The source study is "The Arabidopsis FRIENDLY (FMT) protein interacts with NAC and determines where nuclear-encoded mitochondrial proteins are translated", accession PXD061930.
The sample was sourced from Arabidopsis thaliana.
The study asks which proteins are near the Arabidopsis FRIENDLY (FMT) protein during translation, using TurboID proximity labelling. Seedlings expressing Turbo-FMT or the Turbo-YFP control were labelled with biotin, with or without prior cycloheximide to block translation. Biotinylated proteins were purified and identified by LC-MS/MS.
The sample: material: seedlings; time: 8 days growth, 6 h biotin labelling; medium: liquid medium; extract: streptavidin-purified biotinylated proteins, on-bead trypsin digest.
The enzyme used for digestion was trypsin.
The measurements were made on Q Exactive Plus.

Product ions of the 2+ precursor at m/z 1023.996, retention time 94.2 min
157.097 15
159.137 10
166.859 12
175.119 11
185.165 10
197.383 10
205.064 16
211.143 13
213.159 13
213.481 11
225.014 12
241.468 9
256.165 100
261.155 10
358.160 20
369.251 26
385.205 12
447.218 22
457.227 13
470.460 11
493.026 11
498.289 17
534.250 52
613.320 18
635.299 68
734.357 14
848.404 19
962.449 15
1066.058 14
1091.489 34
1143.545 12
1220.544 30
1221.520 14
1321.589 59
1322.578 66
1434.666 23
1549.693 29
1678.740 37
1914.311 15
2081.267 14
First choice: GVVIEDITEENNVTSGENK [99%]
Elemental formula: C84H139N23O36
Intensity explained: 70%
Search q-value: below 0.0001
Precursor neutral mass: 2045.977 Da
Order not shown by the fragments: G1-V2, G16-E17, N18-K19
Fragment matches:
b3: 256.165
y6: 635.299
y12: 1321.589
y5: 534.250
y15: 1678.740
y10: 1091.489
y11: 1220.544
y14: 1549.693
b4: 369.251
y13: 1434.666
y4: 447.218
int IED: 358.160
y8: 848.404
b6: 613.320
b5: 498.289
y9: 962.449
b2: 157.097
y7: 734.357
int VI: 213.159
int VIED: 457.227
y2: 261.155
int VI-CO: 185.165